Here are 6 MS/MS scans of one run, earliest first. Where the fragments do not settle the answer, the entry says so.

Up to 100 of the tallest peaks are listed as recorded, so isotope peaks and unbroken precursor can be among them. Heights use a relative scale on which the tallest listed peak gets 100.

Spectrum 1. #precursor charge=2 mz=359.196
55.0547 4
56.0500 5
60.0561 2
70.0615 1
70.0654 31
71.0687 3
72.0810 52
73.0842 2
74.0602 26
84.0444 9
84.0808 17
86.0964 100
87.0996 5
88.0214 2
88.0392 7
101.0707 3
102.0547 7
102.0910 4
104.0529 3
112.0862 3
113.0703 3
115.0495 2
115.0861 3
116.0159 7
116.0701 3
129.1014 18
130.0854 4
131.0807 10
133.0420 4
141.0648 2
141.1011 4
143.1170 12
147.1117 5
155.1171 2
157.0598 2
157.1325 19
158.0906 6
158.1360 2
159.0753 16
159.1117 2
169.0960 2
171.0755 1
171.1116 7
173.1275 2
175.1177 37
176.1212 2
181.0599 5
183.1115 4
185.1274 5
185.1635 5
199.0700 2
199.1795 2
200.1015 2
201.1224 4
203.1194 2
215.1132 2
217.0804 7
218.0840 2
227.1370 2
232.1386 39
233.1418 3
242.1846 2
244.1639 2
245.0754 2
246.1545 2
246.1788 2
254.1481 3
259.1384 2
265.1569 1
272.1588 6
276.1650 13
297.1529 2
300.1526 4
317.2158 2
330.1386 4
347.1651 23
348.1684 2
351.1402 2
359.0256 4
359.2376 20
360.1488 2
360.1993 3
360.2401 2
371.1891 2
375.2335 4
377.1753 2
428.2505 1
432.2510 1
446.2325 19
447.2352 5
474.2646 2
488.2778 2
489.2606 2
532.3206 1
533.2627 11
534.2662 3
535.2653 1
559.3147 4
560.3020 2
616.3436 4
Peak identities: -
Best hit: unidentified
Observed mass: 716.377 Da

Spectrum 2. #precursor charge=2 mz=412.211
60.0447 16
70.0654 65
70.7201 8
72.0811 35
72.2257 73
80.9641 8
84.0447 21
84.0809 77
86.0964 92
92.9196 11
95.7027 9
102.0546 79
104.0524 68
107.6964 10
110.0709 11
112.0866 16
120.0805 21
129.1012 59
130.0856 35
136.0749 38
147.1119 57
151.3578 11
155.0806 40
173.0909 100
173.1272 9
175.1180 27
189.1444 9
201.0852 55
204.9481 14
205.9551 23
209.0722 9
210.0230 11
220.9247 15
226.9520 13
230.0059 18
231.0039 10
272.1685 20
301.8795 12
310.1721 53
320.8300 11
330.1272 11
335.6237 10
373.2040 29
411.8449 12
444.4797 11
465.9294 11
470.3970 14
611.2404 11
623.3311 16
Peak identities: [(84.04, "Imm-E-H2O"), (84.08, "Imm-K-NH3"), (86.10, "Imm-L/I"), (102.05, "Imm-E"), (129.10, "y(1)-H2O"), (130.09, "y(1)-NH3"), (136.07, "Imm-Y"), (147.11, "y(1)"), (173.09, "a(2)"), (201.09, "b(2)"), (310.17, "y(2)"), (330.13, "b(3)"), (623.33, "y(5)")]
Best hit: AEEALYK [0.35]
Observed mass: 822.407 Da

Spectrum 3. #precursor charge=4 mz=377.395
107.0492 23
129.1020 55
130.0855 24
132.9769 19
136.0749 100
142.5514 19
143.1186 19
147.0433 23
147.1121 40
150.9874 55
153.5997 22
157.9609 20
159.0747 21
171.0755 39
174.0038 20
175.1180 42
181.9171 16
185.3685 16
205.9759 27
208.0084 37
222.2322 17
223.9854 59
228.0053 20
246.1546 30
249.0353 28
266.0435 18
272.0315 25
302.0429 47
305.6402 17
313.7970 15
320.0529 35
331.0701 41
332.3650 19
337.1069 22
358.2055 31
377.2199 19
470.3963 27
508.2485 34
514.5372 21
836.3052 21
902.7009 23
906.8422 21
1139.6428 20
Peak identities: -
Best hit: none found
Observed mass: 1505.551 Da

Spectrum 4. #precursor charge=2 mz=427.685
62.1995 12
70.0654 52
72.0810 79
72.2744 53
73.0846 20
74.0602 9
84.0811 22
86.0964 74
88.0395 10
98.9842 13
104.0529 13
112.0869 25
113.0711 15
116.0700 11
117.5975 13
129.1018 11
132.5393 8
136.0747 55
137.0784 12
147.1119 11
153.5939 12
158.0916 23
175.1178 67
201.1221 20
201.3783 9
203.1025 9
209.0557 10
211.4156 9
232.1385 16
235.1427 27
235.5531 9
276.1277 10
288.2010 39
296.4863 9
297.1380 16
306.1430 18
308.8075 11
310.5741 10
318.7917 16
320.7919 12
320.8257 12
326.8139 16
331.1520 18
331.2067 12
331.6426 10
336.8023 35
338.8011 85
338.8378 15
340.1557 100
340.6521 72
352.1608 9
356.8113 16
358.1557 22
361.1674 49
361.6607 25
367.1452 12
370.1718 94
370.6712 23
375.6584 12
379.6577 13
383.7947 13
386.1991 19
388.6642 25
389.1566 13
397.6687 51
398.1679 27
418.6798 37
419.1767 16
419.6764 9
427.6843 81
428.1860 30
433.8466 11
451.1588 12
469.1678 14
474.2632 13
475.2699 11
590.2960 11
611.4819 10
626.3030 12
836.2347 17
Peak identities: -
Best hit: unknown
Observed mass: 853.355 Da

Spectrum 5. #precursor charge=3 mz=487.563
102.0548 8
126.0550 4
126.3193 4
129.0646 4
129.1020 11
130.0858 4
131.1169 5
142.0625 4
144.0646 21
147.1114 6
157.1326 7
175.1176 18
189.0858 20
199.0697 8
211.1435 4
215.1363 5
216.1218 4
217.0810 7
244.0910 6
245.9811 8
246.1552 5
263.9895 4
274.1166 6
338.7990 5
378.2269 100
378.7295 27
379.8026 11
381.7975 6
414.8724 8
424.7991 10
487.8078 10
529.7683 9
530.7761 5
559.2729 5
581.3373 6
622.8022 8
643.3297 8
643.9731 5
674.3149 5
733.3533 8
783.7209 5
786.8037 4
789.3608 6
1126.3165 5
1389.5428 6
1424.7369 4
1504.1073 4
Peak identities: [(102.05, "Imm-E"), (175.12, "y(1)"), (189.09, "a(2)"), (199.07, "b(2)-H2O"), (217.08, "b(2)"), (244.09, "int(GEG)"), (378.23, "y(6)²⁺"), (378.73, "y(6)²⁺ 13C"), (529.77, "y(9)²⁺"), (581.34, "int(PEVVR)"), (622.80, "y(11)²⁺")]
Best hit: DTGEGMDPEVVRR [0.80]
Observed mass: 1459.667 Da

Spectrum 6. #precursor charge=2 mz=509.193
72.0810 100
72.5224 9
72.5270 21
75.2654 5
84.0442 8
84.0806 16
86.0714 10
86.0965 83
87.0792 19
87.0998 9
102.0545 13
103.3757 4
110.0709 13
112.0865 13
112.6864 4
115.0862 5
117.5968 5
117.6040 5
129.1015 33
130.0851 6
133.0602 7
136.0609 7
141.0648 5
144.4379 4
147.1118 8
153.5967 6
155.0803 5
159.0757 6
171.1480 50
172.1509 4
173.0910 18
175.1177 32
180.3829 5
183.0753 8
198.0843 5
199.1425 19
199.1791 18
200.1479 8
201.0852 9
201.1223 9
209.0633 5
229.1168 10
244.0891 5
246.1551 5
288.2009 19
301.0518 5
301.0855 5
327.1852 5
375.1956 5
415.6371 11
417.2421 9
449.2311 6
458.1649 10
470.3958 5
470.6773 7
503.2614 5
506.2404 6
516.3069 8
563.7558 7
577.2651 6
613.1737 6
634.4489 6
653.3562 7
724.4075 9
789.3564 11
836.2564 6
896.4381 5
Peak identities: -
Best hit: no confident match
Observed mass: 1016.371 Da

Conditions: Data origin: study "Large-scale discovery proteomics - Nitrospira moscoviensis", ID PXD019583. Sample from Nitrospira moscoviensis. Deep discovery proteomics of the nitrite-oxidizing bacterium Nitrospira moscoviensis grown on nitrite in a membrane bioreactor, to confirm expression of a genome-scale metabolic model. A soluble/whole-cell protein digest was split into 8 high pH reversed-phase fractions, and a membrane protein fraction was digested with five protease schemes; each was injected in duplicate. Recorded for this sample: run type: fraction series; strain: M-1; genome: NZ_CP011801.1; material: cells; medium: NOB mineral salts medium with nitrite; setting: membrane bioreactor, steady state; extract: soluble protein fraction, high pH reversed-phase fractionated; fraction: high pH fraction 1. The proteins underwent trypsin digestion. Which instrument? Q Exactive.